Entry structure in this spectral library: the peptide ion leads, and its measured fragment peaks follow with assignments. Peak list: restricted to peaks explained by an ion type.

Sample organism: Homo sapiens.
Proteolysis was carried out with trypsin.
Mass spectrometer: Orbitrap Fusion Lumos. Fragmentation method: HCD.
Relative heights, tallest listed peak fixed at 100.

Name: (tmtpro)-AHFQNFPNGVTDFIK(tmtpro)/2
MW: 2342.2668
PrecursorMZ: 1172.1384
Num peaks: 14
305.214 28 intact tag
376.252 35 b_1
451.320 98 y_1
485.315 21 a_2
513.313 46 b_2
564.405 26 y_2
632.384 25 a_3
660.378 34 b_3
711.474 61 y_3
788.438 37 b_4
902.481 78 b_5
1021.552 41 a_6
1049.550 100 b_6
1083.637 90 y_7
How sure: firm

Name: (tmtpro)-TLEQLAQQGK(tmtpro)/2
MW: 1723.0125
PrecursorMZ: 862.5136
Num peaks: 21
305.214 30 intact tag
406.263 49 b_1
451.321 33 y_1
508.343 74 y_2
519.348 32 b_2
636.401 39 y_3
648.389 70 b_3
747.432 17 y_4-NH3
764.458 84 y_4
776.448 100 b_4
835.496 93 y_5
854.001 59 parent-NH3(2+)
889.533 76 b_5
948.582 37 y_6
960.570 88 b_6
1076.636 40 y_7
1088.629 48 b_7
1188.687 21 a_8
1205.682 31 y_8
1216.682 50 b_8
1318.768 20 y_9
How sure: firm

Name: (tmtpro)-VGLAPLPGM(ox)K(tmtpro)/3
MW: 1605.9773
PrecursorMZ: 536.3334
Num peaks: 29
155.081 8 int. PG
183.149 7 int. PL-CO
211.144 1 int. PL
267.682 3 y_2-CH4SO(2+)
296.193 3 y_3-CH4SO(2+)
299.681 4 y_2(2+)
302.117 6 int. PGM(ox)
305.214 4 intact tag
328.192 3 y_3(2+)
344.720 20 y_4-CH4SO(2+)
376.288 4 a_1
376.719 65 y_4(2+)
404.283 10 b_1
451.320 24 y_1
461.305 13 b_2
534.357 7 y_2-CH4SO
546.394 7 a_3
574.389 39 b_3
591.379 16 y_3-CH4SO
598.356 7 y_2
617.431 4 a_4
637.365 1 y_3-H2O
645.426 100 b_4
655.377 21 y_3
688.432 30 y_4-CH4SO
742.479 6 b_5
752.430 23 y_4
827.568 8 a_6
855.562 18 b_6
How sure: firm

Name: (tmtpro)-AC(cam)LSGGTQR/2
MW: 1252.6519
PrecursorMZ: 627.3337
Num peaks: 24
158.093 13 y_1-NH3
175.119 100 y_1
286.151 25 y_2-NH3
303.178 18 y_2
305.215 26 intact tag
348.257 30 a_1
376.252 53 b_1
387.199 10 y_3-NH3
501.242 12 y_5-NH3
518.269 21 y_5
536.283 52 b_2
588.274 11 y_6-NH3
605.300 24 y_6
618.328 36 parent-H2O(2+)
621.373 14 a_3
649.367 49 b_3
718.385 33 y_7
736.399 36 b_4
793.420 29 b_5
850.441 53 b_6
878.415 72 y_8
923.493 12 a_7
933.479 16 b_7-H2O
951.489 42 b_7
How sure: firm